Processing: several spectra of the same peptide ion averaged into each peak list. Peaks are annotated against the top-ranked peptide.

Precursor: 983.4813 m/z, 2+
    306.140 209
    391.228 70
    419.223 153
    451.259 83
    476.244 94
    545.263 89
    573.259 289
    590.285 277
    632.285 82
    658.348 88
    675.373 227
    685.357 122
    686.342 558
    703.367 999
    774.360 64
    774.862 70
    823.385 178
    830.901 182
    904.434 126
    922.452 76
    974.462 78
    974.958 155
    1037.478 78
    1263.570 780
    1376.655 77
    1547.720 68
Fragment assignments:
b3: 306.14
a4: 391.23
b4: 419.22
y3: 451.26
b5: 476.24
b6-NH3: 573.26
b6: 590.29
y10 2+: 632.29
a7: 675.37
b7-H2O: 685.36
b7-NH3: 686.34
b7: 703.37
y13 2+: 774.36
y13 2+ isotope: 774.86
y6: 823.39
y14 2+: 830.90
y15 2+: 904.43
y7: 922.45
prec-H2O 2+: 974.46
prec-NH3 2+: 974.96
y8: 1037.48
y10: 1263.57
y11: 1376.66
y13: 1547.72
Putative peptide: SAFIGNLPEDVNEEYLR, 0.99
Modifications: none
Calculated mass: 1964.9480 Da
Bonds covered: 10 of 16
Order not shown by the fragments: S1-A2, P8-E9, N12-E14, Y15-R17

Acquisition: Species: Zea mays. MS2 fragmentation method: CID.